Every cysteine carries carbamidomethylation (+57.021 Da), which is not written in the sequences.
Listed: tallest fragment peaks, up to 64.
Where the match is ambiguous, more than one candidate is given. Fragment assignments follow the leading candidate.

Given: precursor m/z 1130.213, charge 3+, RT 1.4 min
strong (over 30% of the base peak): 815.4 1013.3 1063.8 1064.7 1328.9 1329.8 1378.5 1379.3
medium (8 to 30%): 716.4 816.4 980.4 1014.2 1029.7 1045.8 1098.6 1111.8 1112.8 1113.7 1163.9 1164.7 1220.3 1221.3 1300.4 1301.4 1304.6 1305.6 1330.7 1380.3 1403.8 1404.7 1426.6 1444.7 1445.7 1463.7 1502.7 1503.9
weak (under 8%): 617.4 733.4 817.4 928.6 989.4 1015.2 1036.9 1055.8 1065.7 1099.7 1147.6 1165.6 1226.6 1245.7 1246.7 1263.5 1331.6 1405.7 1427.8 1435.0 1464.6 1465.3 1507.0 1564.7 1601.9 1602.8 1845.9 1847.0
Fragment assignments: 617.4 b6-17, 716.4 b7-17, 733.4 b7, 1013.3 y16^2+, 1029.7 b18^2+, 1063.8 y17^2+, 1147.6 b11-17, 1163.9 y19^2+, 1164.7 b11, 1165.6 b11 isotope, 1220.3 y20^2+, 1245.7 b12-18, 1246.7 b12-17, 1263.5 b12, 1300.4 y21^2+, 1328.9 y22^2+, 1378.5 y23^2+, 1435.0 y24^2+, 1444.7 b14-17, 1445.7 b14-17 isotope, 1463.7 y25^2+, 1507.0 y26^2+, 1601.9 y13, 1602.8 y13 isotope
First choice: FNDSGIVGCLTVTPYYNRPTQEGLFQHFK (almost certain, 99%)
Modified residues: only the fixed ones
Chemical formula: C154H226N40O45S
Monoisotopic mass: 3387.6346 Da
Backbone bonds with an ion: 13 of 28
Neutral mass: 3387.617 Da

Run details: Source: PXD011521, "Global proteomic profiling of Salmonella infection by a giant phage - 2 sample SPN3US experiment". Proteolytic enzyme: trypsin. Run on LTQ Orbitrap Velos. Fragment masses are of low resolution, good to about 0.5 m/z.